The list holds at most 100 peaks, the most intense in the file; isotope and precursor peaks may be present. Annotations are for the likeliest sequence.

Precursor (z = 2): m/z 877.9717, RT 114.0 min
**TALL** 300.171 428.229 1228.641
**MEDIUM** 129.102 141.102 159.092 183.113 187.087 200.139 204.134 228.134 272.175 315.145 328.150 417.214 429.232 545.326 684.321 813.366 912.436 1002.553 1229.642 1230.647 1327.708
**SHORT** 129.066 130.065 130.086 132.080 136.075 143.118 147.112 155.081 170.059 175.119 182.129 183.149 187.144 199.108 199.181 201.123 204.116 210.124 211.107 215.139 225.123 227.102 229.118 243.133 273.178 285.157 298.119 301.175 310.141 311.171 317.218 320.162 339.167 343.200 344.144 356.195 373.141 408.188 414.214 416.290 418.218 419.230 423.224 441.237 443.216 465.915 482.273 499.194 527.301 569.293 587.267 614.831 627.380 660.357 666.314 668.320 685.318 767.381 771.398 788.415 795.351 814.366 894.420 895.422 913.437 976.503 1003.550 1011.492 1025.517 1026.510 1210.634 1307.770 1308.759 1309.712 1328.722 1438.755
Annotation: 147.11 = y1 +K, 204.13 = y2 +G, 317.22 = y3 +L, 416.29 = y4 +V, 545.33 = y5 +E, 660.36 = y6 +D, 788.42 = y7 +Q, 1002.55 = y9 +TL, 1228.64 = y11 +PE, 614.83 = y11²⁺, 1327.71 = y12 +V, 300.17 = b2 +LW, 428.23 = b3 +Q, 527.30 = b4 +V, 129.10 = y1-H2O, 130.09 = y1-NH3, 771.40 = y7-NH3, 1309.71 = y12-H2O, 1438.76 = y13-NH3, 272.18 = a2, 187.14 = internal TL-CO, 199.11 = internal PE-CO, 200.14 = internal QV-CO, 201.12 = internal EV-CO, 211.11 = internal EV-H2O, 215.14 = internal TL, 227.10 = internal PE, 228.13 = internal QV, 229.12 = internal EV, 310.14 = internal PET-H2O, 315.15 = internal WQ, 328.15 = internal PET, 343.20 = internal TLQ, 344.14 = internal DEV, 414.21 = internal WQV, 441.24 = internal PETL, 569.29 = internal PETLQ, 684.32 = internal PETLQD, 159.09 = imm(W), 273.18 = a2 M+1, 301.18 = b2 M+1, 429.23 = b3 M+1, 685.32 = internal PETLQD M+1, 1003.55 = y9 M+1, 1229.64 = y11 M+1, 1230.65 = y11 M+2, 1328.72 = y12 M+1
Candidate peptides: {"LWQVPETLQDEVLGK": "firm, 99%"}
PTMs: none; Bonds covered: 11 of 14; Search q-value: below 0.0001; Stretches of unproven order: L1-W2, P5-E6, T7-L8

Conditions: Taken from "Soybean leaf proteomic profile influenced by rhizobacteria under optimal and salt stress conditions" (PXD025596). The sample analysed here came from Glycine max. Experimental condition: material: leaf; setting: growth chamber, vermiculite; time: 28 days after planting. Enzyme used for proteolysis: trypsin. MS used: Q Exactive HF.